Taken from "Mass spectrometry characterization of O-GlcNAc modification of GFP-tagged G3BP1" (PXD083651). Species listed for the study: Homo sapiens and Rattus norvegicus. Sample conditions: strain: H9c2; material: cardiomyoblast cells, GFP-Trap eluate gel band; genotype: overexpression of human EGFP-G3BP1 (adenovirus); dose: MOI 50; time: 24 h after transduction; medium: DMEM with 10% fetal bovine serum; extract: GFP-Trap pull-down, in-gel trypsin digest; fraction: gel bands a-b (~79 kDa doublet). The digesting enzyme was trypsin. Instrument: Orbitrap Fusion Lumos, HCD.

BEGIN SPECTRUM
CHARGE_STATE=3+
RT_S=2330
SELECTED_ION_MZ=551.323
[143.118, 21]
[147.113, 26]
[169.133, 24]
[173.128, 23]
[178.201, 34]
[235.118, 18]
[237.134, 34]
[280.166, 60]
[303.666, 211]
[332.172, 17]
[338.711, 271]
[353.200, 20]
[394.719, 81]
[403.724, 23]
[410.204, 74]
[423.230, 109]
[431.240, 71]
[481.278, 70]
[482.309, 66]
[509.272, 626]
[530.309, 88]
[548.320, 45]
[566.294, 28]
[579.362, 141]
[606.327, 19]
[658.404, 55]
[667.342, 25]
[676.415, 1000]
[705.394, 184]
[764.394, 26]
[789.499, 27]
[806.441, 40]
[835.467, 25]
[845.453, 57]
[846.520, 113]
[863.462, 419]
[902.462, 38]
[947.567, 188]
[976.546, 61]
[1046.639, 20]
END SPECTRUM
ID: PPSGAVPVTGIPPHVVK, 0.99
Modifications: none; Chemical formula: C77H126N20O20; Protein match: Ras GTPase-activating protein-binding protein 1 (G3BP1, Q13283); Organism: Homo sapiens; Neutral mass: 1650.947 Da; Residues whose order the peaks leave open: P1-A5
Annotated peaks:
147.113,y1
173.128,y3 2+
235.118,int. PH
237.134,int. HV
332.172,int. PPH
338.711,y6 2+
410.204,b5
431.240,int. PPHV
481.278,a6
482.309,y4
509.272,b6
530.309,int. PPHVV
579.362,y5
606.327,b7
676.415,y6
705.394,b8
789.499,y7
806.441,b9
835.467,a10
845.453,b10-H2O
846.520,y8
863.462,b10
947.567,y9
976.546,b11
1046.639,y10